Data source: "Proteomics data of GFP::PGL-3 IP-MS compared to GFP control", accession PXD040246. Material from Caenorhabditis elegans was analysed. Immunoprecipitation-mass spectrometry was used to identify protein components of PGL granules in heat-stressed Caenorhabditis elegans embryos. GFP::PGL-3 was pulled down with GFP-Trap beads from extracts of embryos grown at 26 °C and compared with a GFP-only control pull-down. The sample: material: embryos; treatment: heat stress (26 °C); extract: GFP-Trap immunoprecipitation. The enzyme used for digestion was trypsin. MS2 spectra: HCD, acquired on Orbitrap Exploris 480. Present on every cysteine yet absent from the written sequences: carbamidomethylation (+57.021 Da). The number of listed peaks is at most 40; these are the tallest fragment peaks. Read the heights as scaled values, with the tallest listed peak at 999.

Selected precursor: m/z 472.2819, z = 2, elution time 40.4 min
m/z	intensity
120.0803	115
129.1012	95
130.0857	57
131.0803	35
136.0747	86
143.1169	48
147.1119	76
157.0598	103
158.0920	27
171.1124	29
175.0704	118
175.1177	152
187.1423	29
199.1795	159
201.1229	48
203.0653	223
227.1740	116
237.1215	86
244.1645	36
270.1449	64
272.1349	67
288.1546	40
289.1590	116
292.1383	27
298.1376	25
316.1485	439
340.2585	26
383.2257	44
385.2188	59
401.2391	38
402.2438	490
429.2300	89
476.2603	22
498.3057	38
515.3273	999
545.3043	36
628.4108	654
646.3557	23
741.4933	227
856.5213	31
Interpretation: SDLLILNR
Estimated probability: 0.99
Modified residues: none | Monoisotopic mass: 942.5498 Da | Error: -0.6 ppm | Share of listed intensity explained: 80% | Bonds covered: 7 of 7 | Protein's organism: Caenorhabditis elegans | Precursor neutral mass: 942.549 Da
Identified fragments: 515.3273 y4; 628.4108 y5; 402.2438 y3; 316.1485 b3; 741.4933 y6; 203.0653 b2; 199.1795 int LL-CO; 175.1177 y1; 175.0704 a2; 227.1740 int LL; 289.1590 y2; 429.2300 b4; 272.1349 y2-NH3; 385.2188 y3-NH3; 288.1546 a3; 498.3057 y4-NH3; 401.2391 a4; 856.5213 y7; 158.0920 y1-NH3; 340.2585 int LLI; 298.1376 b3-H2O